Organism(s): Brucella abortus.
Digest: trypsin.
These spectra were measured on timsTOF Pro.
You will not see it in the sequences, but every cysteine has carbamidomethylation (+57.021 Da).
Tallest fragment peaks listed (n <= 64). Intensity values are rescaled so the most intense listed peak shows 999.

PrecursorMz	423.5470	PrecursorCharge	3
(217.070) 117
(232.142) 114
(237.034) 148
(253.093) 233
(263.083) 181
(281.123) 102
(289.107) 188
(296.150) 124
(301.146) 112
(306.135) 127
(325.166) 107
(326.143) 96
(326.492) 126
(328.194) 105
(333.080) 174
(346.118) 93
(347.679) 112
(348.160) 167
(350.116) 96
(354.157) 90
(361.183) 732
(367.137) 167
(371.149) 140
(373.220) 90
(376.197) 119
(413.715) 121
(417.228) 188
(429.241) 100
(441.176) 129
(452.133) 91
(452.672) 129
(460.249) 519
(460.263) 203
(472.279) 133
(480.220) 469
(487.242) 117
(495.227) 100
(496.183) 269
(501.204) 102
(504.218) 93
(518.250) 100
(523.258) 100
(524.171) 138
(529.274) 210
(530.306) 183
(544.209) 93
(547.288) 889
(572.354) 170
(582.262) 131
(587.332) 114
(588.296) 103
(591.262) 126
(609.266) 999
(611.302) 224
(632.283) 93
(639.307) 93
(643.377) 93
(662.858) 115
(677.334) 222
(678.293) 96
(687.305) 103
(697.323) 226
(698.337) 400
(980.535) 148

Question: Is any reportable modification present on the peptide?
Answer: No, none to report.

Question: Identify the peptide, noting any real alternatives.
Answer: LNHDEISVEGR (99%)

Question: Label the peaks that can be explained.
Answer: y2 = 232.142, y3 = 361.183, y4 = 460.249, y5 = 547.288, b4 = 480.220, b5 = 609.266, y5-H2O = 529.274, b3-NH3 = 348.160, b5-H2O = 591.262, int NHD = 367.137, int NHDE = 496.183

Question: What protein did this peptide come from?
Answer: Phenazine biosynthesis protein, PhzF family (BruAb1_0110, Q57FQ8), residues 93 to 103.

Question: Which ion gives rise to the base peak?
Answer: The ion observed at m/z 609.266 is b5. It represents the first 5 residues (LNHDE), charge 1+.